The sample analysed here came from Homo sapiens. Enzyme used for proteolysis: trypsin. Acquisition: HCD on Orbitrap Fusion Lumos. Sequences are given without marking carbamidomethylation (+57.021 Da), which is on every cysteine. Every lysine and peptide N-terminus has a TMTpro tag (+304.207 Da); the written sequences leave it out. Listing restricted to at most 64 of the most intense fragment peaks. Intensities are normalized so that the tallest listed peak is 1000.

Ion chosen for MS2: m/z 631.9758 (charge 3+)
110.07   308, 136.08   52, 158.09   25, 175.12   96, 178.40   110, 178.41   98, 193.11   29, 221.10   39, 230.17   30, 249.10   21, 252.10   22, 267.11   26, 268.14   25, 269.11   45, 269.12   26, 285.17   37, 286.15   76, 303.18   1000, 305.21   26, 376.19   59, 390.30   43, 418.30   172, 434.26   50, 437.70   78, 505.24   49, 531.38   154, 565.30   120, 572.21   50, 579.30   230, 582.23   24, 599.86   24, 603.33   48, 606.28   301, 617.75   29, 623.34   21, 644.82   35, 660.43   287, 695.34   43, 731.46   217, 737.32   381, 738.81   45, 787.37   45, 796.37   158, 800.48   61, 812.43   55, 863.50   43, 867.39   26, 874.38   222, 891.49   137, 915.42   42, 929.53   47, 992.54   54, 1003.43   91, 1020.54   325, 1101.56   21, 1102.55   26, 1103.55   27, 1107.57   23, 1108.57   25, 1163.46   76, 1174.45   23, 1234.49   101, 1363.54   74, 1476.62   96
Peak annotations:
175.12 y1 +R
303.18 y2 +Q
505.24 y4 +SD
606.28 y5 +T
737.32 y6 +M
874.38 y7 +H
437.70 y7(2+)
1003.43 y8 +E
1163.46 y9 +C
582.23 y9(2+)
1234.49 y10 +A
617.75 y10(2+)
1363.54 y11 +E
1476.62 y12 +L
738.81 y12(2+)
418.30 b1 +I
531.38 b2 +L
660.43 b3 +E
731.46 b4 +A
891.49 b5 +C
1020.54 b6 +E
579.30 b7(2+) +H
644.82 b8(2+) +M
695.34 b9(2+) +T
796.37 b11(2+) +SD
158.09 y1-NH3
285.17 y2-H2O
286.15 y2-NH3
787.37 b11-H2O(2+)
390.30 a1
863.50 a5
992.54 a6
249.10 int(EH-H2O)
267.11 int(EH)
269.11 int(HM)
110.07 Imm-H
305.21 intact tag
Top candidate: ILEACEHMTSDQR - very high
Share of listed intensity explained: 81%
Protein: Exosome complex component RRP40 (EXOSC3, Q9NQT5)
Position in protein: 253-265
Observed mass: 1892.906 Da
Peptide ends: one end was not made by the enzyme
Order taken from the database: S10-D11